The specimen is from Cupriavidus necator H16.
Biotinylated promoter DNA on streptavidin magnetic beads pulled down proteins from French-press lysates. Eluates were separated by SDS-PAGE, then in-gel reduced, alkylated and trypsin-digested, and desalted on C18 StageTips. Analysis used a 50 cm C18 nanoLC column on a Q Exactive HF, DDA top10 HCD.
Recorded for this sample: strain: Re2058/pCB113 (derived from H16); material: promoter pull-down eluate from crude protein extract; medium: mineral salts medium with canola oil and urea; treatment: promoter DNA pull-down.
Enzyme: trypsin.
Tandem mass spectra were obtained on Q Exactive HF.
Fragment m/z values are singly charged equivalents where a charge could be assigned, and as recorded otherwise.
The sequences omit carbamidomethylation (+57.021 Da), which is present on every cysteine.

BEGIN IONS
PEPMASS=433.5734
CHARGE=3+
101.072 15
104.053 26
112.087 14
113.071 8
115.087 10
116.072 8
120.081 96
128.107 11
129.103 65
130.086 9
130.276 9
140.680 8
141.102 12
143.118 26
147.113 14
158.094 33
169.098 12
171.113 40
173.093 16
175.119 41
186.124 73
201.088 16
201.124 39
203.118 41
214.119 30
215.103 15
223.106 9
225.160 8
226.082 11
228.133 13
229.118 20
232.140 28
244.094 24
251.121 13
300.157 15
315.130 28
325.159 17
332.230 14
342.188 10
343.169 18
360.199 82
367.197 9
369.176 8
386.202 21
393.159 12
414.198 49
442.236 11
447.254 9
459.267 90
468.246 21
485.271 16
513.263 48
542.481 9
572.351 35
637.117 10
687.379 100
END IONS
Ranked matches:
- VAENVVDIVQGR (confident, 99%)
Calculated mass: 1297.6990 Da | Backbone bonds with an ion: 10 of 11 | Organism: Cupriavidus necator | Precursor neutral mass: 1297.698 Da
Fragment annotation:
101.072,Q immonium
112.087,R-NH3 immonium
143.118,a2+
158.094,y1-NH3+
171.113,b2+
173.093,int AE-CO
175.119,y1+
186.124,int NV-CO
201.088,int AE
201.124,int DI-CO
214.119,int NV
215.103,int VD
226.082,int EN-H2O
228.133,int VQ
229.118,int DI
232.140,y2+
244.094,int EN
300.157,b3+
315.130,int AEN
342.188,y3-H2O+
343.169,y3-NH3+
360.199,y3+
386.202,a4+
414.198,b4+
442.236,y4-NH3+
459.267,y4+
485.271,a5+
513.263,b5+
572.351,y5+
687.379,y6+